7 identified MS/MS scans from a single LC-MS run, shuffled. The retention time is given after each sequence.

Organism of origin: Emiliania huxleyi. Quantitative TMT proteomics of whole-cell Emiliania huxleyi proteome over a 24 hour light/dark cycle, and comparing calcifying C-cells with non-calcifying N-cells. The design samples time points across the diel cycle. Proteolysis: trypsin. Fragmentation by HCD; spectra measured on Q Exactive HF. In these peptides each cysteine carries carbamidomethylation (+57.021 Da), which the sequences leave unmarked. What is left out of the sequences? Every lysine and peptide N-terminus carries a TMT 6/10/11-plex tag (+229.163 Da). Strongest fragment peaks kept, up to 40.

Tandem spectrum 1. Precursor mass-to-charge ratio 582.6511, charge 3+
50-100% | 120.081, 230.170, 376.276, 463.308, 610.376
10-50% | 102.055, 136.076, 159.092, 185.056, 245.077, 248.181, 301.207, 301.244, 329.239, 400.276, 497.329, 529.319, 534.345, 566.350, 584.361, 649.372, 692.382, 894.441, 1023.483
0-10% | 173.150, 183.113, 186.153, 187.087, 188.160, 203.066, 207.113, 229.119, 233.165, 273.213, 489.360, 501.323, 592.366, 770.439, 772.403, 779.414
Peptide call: VAEYSDEIFSK
P(correct): 0.99
Annotated peaks:
- 376.276: y1
- 463.308: y2
- 610.376: y3
- 329.239: b1
- 400.276: b2
- 529.319: b3
- 692.382: b4
- 779.414: b5
- 894.441: b6
- 1023.483: b7
- 592.366: y3-18
- 301.244: a1
- 501.323: a3
- 185.056: SD-18 internal
- 203.066: SD internal
- 245.077: DE internal
- 102.055: immonium E
- 120.081: immonium F
- 136.076: immonium Y
- 230.170: tag ion
RT: 164.1 min

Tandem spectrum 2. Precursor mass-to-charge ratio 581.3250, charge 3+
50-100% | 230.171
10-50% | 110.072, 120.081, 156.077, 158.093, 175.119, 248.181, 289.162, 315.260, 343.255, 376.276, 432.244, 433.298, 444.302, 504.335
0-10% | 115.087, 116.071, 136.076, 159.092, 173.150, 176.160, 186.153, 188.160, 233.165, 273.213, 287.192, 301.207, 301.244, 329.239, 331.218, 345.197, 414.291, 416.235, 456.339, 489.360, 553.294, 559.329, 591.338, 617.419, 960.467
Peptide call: TIM(ox)GNDTFIAGK
P(correct): 0.99
Annotated peaks:
- 376.276: y1
- 433.298: y2
- 504.335: y3
- 617.419: y4
- 331.218: b1
- 444.302: b2
- 591.338: b3
- 960.467: b7-18
- 120.081: immonium F
- 230.171: tag ion
RT: 123.0 min

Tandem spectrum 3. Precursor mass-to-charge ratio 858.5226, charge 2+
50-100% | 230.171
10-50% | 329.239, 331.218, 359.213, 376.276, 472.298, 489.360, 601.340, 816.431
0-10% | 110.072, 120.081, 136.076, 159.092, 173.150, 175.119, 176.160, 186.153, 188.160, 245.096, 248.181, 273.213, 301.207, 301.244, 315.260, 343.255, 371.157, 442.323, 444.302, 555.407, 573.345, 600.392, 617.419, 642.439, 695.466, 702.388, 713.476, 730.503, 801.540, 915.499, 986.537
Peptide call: ELETNVALQLK
P(correct): 0.99
Annotated peaks:
- 376.276: y1
- 489.360: y2
- 617.419: y3
- 730.503: y4
- 801.540: y5
- 359.213: b1
- 472.298: b2
- 601.340: b3
- 702.388: b4
- 816.431: b5
- 915.499: b6
- 986.537: b7
- 600.392: y3-17
- 713.476: y4-17
- 331.218: a1
- 444.302: a2
- 573.345: a3
- 230.171: tag ion
RT: 164.6 min

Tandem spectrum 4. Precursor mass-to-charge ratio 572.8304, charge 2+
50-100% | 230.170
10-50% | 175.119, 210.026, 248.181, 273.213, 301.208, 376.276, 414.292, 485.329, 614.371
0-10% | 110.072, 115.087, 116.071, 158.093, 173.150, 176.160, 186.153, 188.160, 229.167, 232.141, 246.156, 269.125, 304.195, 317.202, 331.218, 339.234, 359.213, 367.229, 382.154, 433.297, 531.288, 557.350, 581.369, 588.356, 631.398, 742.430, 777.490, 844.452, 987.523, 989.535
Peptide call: ALAEQVER
P(correct): 0.99
Annotated peaks:
- 175.119: y1
- 531.288: y4
- 844.452: y7
- 301.208: b1
- 414.292: b2
- 485.329: b3
- 614.371: b4
- 742.430: b5
- 158.093: y1-17
- 273.213: a1
- 230.170: tag ion
RT: 41.1 min

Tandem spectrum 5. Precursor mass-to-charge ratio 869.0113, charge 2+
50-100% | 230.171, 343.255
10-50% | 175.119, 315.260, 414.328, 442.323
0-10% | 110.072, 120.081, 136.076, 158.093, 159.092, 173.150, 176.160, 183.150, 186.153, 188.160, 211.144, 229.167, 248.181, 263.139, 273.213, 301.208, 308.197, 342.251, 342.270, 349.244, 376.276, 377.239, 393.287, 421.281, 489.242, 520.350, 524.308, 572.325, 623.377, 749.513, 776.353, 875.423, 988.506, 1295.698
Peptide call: LVPPLIVSAEQADR
P(correct): 0.99
Annotated peaks:
- 175.119: y1
- 489.242: y4
- 776.353: y7
- 875.423: y8
- 988.506: y9
- 1295.698: y12
- 343.255: b1
- 442.323: b2
- 749.513: b5
- 158.093: y1-17
- 315.260: a1
- 414.328: a2
- 183.150: PL-28 internal
- 211.144: PL internal
- 308.197: PPL internal
- 421.281: PPLI internal
- 520.350: PPLIV internal
- 230.171: tag ion
RT: 189.6 min

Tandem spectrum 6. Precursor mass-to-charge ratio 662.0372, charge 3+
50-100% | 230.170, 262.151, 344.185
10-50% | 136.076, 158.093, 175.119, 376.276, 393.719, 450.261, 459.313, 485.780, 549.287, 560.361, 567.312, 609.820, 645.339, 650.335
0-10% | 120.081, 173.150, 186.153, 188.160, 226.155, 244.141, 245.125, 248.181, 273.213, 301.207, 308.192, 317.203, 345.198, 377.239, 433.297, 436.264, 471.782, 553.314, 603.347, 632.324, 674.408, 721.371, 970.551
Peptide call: DRADVIAYLNTM(ox)K
P(correct): 0.99
Annotated peaks:
- 376.276: y1
- 345.198: b1
- 344.185: b4(2+)
- 393.719: b5(2+)
- 450.261: b6(2+)
- 970.551: b7
- 485.780: b7(2+)
- 567.312: b8(2+)
- 459.313: y2-64
- 560.361: y3-64
- 674.408: y4-64
- 721.371: y4-17
- 317.203: a1
- 136.076: immonium Y
- 230.170: tag ion
RT: 137.8 min

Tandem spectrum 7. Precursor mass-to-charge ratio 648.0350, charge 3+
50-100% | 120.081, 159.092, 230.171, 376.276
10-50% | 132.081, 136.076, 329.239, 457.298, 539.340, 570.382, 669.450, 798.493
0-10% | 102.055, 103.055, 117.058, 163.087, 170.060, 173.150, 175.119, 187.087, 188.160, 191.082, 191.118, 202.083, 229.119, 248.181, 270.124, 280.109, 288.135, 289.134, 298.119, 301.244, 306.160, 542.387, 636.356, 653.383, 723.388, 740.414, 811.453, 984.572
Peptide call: VQLVEWFASNYK
P(correct): 0.99
Annotated peaks:
- 376.276: y1
- 539.340: y2
- 653.383: y3
- 740.414: y4
- 811.453: y5
- 329.239: b1
- 457.298: b2
- 570.382: b3
- 669.450: b4
- 798.493: b5
- 984.572: b6
- 636.356: y3-17
- 723.388: y4-17
- 301.244: a1
- 542.387: a3
- 202.083: SN internal
- 229.119: VE internal
- 102.055: immonium E
- 120.081: immonium F
- 136.076: immonium Y
- 159.092: immonium W
- 230.171: tag ion
RT: 227.6 min